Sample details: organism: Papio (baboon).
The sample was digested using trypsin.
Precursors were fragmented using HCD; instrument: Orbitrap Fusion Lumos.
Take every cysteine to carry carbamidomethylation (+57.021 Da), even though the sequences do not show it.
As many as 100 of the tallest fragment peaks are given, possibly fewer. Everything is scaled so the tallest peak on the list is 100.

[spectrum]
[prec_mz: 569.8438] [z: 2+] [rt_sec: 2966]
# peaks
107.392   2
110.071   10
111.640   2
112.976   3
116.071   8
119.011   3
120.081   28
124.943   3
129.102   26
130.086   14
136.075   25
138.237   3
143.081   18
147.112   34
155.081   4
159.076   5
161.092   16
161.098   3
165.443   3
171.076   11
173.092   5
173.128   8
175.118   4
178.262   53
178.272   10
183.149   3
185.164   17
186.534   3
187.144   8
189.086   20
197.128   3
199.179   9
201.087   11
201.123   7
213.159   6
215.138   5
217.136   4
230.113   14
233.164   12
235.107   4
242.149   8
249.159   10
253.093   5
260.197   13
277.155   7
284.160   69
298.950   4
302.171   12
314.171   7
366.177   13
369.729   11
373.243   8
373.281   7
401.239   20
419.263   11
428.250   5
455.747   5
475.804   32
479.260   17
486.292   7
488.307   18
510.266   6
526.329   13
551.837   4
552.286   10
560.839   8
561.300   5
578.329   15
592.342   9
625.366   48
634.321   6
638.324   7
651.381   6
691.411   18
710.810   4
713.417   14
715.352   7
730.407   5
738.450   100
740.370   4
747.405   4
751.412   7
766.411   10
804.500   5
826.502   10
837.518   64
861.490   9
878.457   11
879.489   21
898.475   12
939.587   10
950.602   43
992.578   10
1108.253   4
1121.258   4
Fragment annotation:
* 110.071 = imm. H
* 129.102 = y(1)-H2O
* 130.086 = y(1)-NH3
* 147.112 = y(1)
* 161.092 = a(2)
* 171.076 = b(2)-H2O
* 185.164 = LV-CO internal
* 187.144 = TL-CO internal
* 189.086 = b(2)
* 197.128 = TL-H2O internal
* 213.159 = LV internal
* 215.138 = TL internal
* 253.093 = HD internal
* 260.197 = y(2)
* 284.160 = b(3)-H2O
* 302.171 = b(3)
* 366.177 = LHD internal
* 369.729 = y(6) 2+
* 373.243 = a(4)
* 373.281 = y(3)
* 401.239 = b(4)
* 419.263 = y(7) 2+
* 475.804 = y(8) 2+
* 479.260 = LHDL internal
* 488.307 = y(4)
* 526.329 = y(9) 2+
* 560.839 = prec-H2O 2+
* 625.366 = y(5)
* 651.381 = b(6)
* 738.450 = y(6)
* 766.411 = b(7)
* 837.518 = y(7)
* 861.490 = b(8)-H2O
* 879.489 = b(8)
* 950.602 = y(8)
* 992.578 = b(9)
Peptide candidates:
1. STLVLHDLLK (confidence 99%)
Modifications: none
Molecular formula: C52H91N13O15
Theoretical neutral mass: 1137.6758 Da
Precursor error: -2.4 ppm
Explained intensity: 60%